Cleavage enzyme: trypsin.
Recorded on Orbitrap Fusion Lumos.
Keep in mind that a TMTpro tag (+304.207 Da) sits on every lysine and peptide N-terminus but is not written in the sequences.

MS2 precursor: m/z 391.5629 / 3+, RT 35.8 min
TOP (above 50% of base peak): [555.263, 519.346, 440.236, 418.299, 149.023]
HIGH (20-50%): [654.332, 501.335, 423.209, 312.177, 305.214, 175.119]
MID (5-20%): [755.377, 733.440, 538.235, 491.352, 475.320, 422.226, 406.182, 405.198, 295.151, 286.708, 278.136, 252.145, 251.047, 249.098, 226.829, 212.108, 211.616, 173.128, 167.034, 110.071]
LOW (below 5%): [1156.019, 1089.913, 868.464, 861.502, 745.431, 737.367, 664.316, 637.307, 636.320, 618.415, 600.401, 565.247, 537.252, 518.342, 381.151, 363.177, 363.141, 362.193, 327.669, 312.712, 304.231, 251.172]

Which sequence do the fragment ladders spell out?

The precursor's neutral mass is 1171.667 Da, given m/z 391.5629 and charge 3+.

With water plus a proton (19.018) as the starting point, the y ladder from the C-terminus reads:
y1 175.119: +156.101 = R
y2 312.177: +137.058 = H
y3 440.236: +128.059 = Q
y4 555.263: +115.027 = D
y5 654.332: +99.069 = V
y6 755.377: +101.045 = T
Remaining mass between the last y ion and MH+: 417.30 = L/I with the terminal +304.21

b series, read from the N-terminus, starting from a proton (1.007):
b1 418.299: +417.292 = L/I with the terminal +304.21
b2 519.346: +101.047 = T
b3 618.415: +99.069 = V
b4 733.440: +115.025 = D
b5 861.502: +128.062 = Q
From the last b ion to the whole peptide (MH+, less water): 293.16 = tentatively H + R, order unknown

The spectrum is assigned to LTVDQHR, calculated mass 1171.663 Da. Telling L from I takes more than these masses.

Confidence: 0.99
Matched peaks: y1 (175.12), y2 (312.18), y3 (440.24), y4 (555.26), y4 2+ (278.14), y5 (654.33), y5 2+ (327.67), y6 (755.38), b1 (418.30), b2 (519.35), b3 (618.42), b4 (733.44), b5 (861.50), y2-NH3 (295.15), y3-H2O (422.23), y3-NH3 (423.21), y3-NH3 2+ (212.11), y4-H2O (537.25), y4-NH3 (538.24), y5-H2O (636.32), y5-NH3 (637.31), y6-H2O (737.37), b2-H2O (501.34), b3-H2O (600.40), a2 (491.35), internal DQH (381.15), imm H (110.07), intact tag (305.21)